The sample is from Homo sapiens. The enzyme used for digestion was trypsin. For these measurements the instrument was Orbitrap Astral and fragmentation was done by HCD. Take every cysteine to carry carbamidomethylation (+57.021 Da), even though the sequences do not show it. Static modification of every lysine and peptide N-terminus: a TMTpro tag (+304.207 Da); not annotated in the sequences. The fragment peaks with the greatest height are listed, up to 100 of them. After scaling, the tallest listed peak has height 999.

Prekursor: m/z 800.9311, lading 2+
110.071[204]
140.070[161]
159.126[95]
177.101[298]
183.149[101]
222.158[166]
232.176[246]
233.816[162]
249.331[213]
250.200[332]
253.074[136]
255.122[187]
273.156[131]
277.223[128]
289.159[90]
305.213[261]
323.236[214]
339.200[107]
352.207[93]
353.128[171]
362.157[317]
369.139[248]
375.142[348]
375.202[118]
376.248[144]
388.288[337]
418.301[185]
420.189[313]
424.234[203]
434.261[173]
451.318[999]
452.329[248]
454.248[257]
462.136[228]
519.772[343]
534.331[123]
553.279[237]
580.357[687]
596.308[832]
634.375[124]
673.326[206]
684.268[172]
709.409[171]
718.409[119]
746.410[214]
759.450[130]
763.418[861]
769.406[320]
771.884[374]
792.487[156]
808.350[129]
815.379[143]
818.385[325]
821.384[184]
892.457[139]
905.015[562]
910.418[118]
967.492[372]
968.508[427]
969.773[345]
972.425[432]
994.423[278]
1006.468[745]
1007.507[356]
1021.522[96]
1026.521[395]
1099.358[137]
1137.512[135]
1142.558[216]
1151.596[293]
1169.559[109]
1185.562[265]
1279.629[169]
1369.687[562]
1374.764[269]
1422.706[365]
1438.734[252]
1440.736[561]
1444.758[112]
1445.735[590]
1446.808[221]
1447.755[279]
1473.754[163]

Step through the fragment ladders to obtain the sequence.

Given a precursor m/z of 800.9311 and a charge of 2+, the neutral mass equals 1599.848 Da.

The y series goes from the C-terminus, and its starting value is water plus a proton (19.018):
y1 451.318: +432.300 = K(+304.21)
y2 580.357: +129.039 = E
y3 709.409: +129.052 = E
y5 967.492: +258.083 = a mass that would fit E + E
Interval from the last y ion to the full peptide (MH+): 633.36 = a gap, not read here

Reading from the N-terminal end, the b series starts at a proton (1.007):
b1 434.261: +433.254 = E with the terminal +304.21
b3 634.375: +200.114 = maybe L/I + S, or T + V; order not shown
b4 763.418: +129.043 = E
b5 892.457: +129.039 = E
MH+ - H2O - last b ion: 690.39 = a gap, not read here

Putting the steps together: E<gap 200.114>EEEEK. This is not a full sequence.

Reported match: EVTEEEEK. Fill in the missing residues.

200.114 = VT (calculated 200.116)
Peptide mass: 1599.849 Da (calculated).

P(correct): 0.98
Annotation:
451.32	y1
763.42	b4
580.36	y2
967.49	y5
305.21	intact tag
434.26	b1
709.41	y3
892.46	b5
634.38	b3